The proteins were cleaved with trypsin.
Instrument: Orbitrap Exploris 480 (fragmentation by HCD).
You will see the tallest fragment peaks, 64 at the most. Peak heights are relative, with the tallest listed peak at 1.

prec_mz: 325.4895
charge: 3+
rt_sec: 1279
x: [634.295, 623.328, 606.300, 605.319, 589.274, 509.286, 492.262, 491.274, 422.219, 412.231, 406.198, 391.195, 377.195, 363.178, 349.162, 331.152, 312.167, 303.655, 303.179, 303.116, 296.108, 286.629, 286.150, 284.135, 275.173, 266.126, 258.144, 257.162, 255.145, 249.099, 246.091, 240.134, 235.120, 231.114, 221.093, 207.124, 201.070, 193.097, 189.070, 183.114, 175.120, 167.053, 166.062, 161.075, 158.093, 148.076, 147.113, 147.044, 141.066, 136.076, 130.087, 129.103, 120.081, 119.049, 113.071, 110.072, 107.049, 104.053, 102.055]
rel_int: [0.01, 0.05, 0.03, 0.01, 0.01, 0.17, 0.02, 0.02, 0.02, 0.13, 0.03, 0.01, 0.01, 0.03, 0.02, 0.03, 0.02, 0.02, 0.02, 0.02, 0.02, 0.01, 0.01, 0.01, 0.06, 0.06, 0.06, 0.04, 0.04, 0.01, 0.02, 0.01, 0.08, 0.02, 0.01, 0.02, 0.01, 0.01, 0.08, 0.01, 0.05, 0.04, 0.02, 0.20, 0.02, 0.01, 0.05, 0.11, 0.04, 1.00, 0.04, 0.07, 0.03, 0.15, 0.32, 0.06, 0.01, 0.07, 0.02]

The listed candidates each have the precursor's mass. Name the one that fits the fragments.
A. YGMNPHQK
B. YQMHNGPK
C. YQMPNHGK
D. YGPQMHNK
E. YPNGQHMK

A, i.e. YGMNPHQK. Count of matched b and y ions: 9 for A, 2 for B, 2 for C, 3 for D and 3 for E.

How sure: near certain
Annotation:
- Imm-M, 104.05
- Imm-H, 110.07
- y(1)-H2O, 129.10
- y(1)-NH3, 130.09
- Imm-Y, 136.08
- y(1), 147.11
- internal GM-CO, 161.08
- internal GM, 189.07
- a(2), 193.10
- internal PH-CO, 207.12
- b(2), 221.09
- internal PH, 235.12
- internal MN, 246.09
- y(4)++, 255.15
- y(2)-H2O, 257.16
- y(2)-NH3, 258.14
- internal HQ, 266.13
- y(2), 275.17
- internal GMN, 303.12
- y(5)-NH3++, 303.66
- y(5)++, 312.17
- internal NPH, 349.16
- internal PHQ, 363.18
- y(7)++, 406.20
- y(3), 412.23
- y(4)-H2O, 491.27
- y(4)-NH3, 492.26
- y(4), 509.29
- y(5)-NH3, 606.30
- y(5), 623.33